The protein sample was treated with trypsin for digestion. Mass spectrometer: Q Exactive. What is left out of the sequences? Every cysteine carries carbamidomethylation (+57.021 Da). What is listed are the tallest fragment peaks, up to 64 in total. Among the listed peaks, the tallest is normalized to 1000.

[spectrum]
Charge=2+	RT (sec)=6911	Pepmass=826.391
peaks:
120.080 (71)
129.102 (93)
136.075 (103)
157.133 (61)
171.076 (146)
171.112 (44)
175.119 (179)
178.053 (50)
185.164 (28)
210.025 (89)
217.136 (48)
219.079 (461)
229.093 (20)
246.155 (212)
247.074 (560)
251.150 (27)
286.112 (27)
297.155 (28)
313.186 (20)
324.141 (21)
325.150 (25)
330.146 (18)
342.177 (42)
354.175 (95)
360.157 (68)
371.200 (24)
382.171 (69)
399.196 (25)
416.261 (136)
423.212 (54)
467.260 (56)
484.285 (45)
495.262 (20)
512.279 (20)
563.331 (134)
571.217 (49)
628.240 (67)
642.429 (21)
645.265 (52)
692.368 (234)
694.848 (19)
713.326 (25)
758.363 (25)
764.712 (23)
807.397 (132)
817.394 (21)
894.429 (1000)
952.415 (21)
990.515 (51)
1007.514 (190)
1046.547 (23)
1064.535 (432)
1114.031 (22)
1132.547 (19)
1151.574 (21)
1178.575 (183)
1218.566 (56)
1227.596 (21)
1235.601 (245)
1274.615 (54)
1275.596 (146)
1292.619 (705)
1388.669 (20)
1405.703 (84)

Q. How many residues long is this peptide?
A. Residues: 16.

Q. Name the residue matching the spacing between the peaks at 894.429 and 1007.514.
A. The difference is 113.085, which corresponds to leucine or isoleucine (L/I), residue mass 113.084.

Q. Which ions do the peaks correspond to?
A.
* 175.12 = y1
* 246.16 = y2
* 416.26 = y4
* 563.33 = y5
* 692.37 = y6
* 807.40 = y7
* 894.43 = y8
* 1007.51 = y9
* 1064.54 = y10
* 1178.58 = y11
* 1235.60 = y12
* 1292.62 = y13
* 1405.70 = y14
* 247.07 = b2
* 360.16 = b3
* 645.27 = b7
* 1218.57 = y12-NH3
* 1274.62 = y13-H2O
* 1275.60 = y13-NH3
* 1388.67 = y14-NH3
* 694.85 = y14-NH3++
* 571.22 = b6-NH3
* 628.24 = b7-NH3
* 219.08 = a2
* 171.11 = internal LG
* 229.09 = internal GGN
* 286.11 = internal GGNG
* 342.18 = internal LGGN
* 120.08 = F immonium

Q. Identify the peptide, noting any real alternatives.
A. DMLGGNGISDEFGIAR
Confidence in the match: 0.99
Alternatives: none close

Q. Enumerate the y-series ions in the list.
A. y1, y2, y4, y5, y6, y7, y8, y9, y10, y11, y12, y13 and y14.